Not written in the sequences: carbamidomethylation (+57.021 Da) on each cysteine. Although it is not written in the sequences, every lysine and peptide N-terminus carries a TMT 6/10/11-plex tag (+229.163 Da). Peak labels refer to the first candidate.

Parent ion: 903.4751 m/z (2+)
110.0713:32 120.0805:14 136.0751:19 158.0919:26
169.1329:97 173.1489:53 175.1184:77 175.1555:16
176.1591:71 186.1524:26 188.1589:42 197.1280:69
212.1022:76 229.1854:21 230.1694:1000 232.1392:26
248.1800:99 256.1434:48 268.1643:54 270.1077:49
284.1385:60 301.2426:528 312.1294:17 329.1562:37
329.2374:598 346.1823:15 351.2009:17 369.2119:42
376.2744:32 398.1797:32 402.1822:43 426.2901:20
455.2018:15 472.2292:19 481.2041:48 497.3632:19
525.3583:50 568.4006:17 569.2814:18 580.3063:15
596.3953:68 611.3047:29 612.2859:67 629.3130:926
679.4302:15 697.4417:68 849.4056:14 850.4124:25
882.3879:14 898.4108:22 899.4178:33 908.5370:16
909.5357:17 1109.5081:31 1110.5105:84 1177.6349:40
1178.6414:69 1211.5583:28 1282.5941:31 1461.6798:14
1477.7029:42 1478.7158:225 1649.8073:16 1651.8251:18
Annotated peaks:
y1 +R: 175.1184
y2 +G: 232.1392
y3 +N: 346.1823
y5 +PW: 629.3130
y8 +PGD: 898.4108
y10 +PN: 1109.5081
y14: 1477.7029
b1 +V: 329.2374
b2 +P: 426.2901
b3 +V: 525.3583
b4 +A: 596.3953
b5 +T: 697.4417
b7 +PN: 908.5370
b10 +PGD: 1177.6349
y1-17: 158.0919
y3-17: 329.1562
y5-17: 612.2859
b5-18: 679.4302
a1: 301.2426
a3: 497.3632
a4: 568.4006
internal PV-28: 169.1329
internal PV: 197.1280
internal PN: 212.1022
internal PW-28: 256.1434
internal PVA: 268.1643
internal PGD: 270.1077
internal PW: 284.1385
internal PVAT: 369.2119
internal PWN: 398.1797
internal PWNG: 455.2018
internal PNPGD: 481.2041
internal PVATPN: 580.3063
whole tag: 230.1694
b7 13C: 909.5357
Peptide: VPVATPNPGDPWNGR (0.99)
Mods: only the fixed ones
Formula: C78[13C]4H125N22[15N]O23
Precursor error: -3.7 ppm
Explained intensity: 79%
Bonds covered: 10 of 14
Order taken from the database: P6-N7, P8-D10, P11-W12

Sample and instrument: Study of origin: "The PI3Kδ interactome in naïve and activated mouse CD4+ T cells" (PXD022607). Organism(s): Mus musculus. Recorded for this sample: material: CD4+ T cell blasts; extract: streptavidin affinity purification; mixed: p110δ-AviTag vs control pull-down, unstimulated vs TCR-stimulated. Proteolytic enzyme: trypsin. Data were collected with HCD fragmentation on Q Exactive Plus.